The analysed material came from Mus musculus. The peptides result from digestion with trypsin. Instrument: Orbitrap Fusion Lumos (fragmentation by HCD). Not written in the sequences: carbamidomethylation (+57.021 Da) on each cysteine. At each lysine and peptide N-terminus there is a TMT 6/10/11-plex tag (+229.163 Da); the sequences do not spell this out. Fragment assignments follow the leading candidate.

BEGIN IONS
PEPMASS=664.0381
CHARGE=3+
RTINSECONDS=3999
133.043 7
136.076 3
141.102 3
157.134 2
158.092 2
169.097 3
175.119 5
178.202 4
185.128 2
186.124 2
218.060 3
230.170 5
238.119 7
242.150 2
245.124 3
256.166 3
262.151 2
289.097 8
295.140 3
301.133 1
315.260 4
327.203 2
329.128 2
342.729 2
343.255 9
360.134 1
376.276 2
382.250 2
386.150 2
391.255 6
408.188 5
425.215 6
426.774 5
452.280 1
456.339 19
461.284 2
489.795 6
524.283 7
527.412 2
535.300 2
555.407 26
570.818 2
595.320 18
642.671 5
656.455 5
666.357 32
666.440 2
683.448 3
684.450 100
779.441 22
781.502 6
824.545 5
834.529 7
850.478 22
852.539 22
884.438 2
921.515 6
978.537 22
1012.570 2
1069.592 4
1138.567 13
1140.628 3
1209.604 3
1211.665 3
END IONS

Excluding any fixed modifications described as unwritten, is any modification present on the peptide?
No, there is none to report.

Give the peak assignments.
175.119: y1+, 262.151: y2+, 425.215: y3+, 524.283: y4+, 595.320: y5+, 666.357: y6+, 779.441: y7+, 850.478: y8+, 921.515: y9+, 978.537: y10+, 1138.567: y11+, 1209.604: y12+, 343.255: b1+, 456.339: b2+, 555.407: b3+, 684.450: b4+, 781.502: b5+, 852.539: b6+, 1012.570: b7+, 1069.592: b8+, 1140.628: b9+, 1211.665: b10+, 158.092: y1-NH3+, 245.124: y2-NH3+, 408.188: y3-NH3+, 666.440: b4-H2O+, 834.529: b6-H2O+, 315.260: a1+, 527.412: a3+, 656.455: a4+, 824.545: a6+, 141.102: int PA-CO, 157.134: int AL-CO, 169.097: int PA, 185.128: int AL, 218.060: int CG, 242.150: int AAV, 256.166: int AAL, 289.097: int ACG, 327.203: int AALA, 329.128: int PAC, 360.134: int ACGA, 386.150: int PACG, 133.043: immonium C(cam), 136.076: immonium Y, 230.170: whole tag

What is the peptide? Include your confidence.
ILVEPACGAALAAVYSR
Match probability: 99%

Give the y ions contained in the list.
y1, y2, y3, y4, y5, y6, y7, y8, y9, y10, y11 and y12.